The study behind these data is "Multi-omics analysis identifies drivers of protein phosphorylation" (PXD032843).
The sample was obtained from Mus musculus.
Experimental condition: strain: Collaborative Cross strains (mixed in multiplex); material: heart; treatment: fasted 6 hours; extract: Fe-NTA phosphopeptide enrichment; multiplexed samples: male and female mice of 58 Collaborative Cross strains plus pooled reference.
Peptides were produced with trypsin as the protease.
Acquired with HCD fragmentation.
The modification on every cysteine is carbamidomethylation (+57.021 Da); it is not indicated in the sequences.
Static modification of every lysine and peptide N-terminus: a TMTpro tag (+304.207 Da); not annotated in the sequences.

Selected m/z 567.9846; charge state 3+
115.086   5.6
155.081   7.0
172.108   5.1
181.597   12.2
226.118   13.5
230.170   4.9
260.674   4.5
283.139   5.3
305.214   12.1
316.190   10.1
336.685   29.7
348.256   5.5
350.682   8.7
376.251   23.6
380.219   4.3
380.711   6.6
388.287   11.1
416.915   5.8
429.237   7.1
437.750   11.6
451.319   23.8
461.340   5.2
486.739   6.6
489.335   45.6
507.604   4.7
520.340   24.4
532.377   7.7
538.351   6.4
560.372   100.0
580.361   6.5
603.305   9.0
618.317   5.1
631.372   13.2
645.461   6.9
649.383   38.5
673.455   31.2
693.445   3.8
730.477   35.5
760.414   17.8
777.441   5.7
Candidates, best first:
  ALAIGPQES[Phospho]K [0.99]
Monoisotopic mass: 1700.9359 Da
Precursor error: -2.3 ppm
Share of listed intensity explained: 71%
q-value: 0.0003
Organism: Mus musculus
Residues the ladder does not order: P6-E8
Peak identities:
  451.32 y1
  618.32 y2
  486.74 y5 2+
  376.25 b1
  489.34 b2
  560.37 b3
  673.46 b4
  730.48 b5
  520.34 y2-H3PO4
  260.67 y2-H3PO4 2+
  649.38 y3-H3PO4
  777.44 y4-H3PO4
  437.75 y5-H3PO4 2+
  348.26 a1
  461.34 a2
  532.38 a3
  645.46 a4
  155.08 internal GP
  226.12 internal PQ
  283.14 internal GPQ
  305.21 cleaved tag